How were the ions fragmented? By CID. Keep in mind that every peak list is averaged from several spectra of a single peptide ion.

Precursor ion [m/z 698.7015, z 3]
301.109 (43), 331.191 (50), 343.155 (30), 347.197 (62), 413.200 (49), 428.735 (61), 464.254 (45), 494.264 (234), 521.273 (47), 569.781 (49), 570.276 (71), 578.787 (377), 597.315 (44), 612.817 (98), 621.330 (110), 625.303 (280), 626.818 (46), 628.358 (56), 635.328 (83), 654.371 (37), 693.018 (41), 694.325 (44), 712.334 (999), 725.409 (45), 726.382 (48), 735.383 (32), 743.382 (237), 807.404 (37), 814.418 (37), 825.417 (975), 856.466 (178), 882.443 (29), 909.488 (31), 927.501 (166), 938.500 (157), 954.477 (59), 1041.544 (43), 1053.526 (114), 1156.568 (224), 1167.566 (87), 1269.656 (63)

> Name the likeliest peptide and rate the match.
TTKPSLDLANDILSMFTAR
Confidence in the match: 99%
Next best: nothing close

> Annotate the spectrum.
347.20 y(3)
494.26 y(4)
625.30 y(5)
712.33 y(6)
825.42 y(7)
938.50 y(8)
1053.53 y(9)
1167.57 y(10)
882.44 y(16)²⁺
331.19 b(3)
628.36 b(6)
743.38 b(7)
856.47 b(8)
428.74 b(8)²⁺
927.50 b(9)
464.25 b(9)²⁺
1041.54 b(10)
521.27 b(10)²⁺
1156.57 b(11)
578.79 b(11)²⁺
1269.66 b(12)
635.33 b(12)²⁺
735.38 b(14)²⁺
694.33 y(6)-H2O
807.40 y(7)-H2O
909.49 b(9)-H2O
569.78 b(11)-H2O²⁺
570.28 b(11)-NH3²⁺
626.82 b(12)-NH3²⁺
693.02 parent-NH3³⁺
301.11 int AND
343.16 int NDI
413.20 int PSLD
597.32 int PSLDLA

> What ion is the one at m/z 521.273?
The signal at m/z 521.273 is annotated b(10)²⁺: the first 10 residues (TTKPSLDLAN), charge 2+.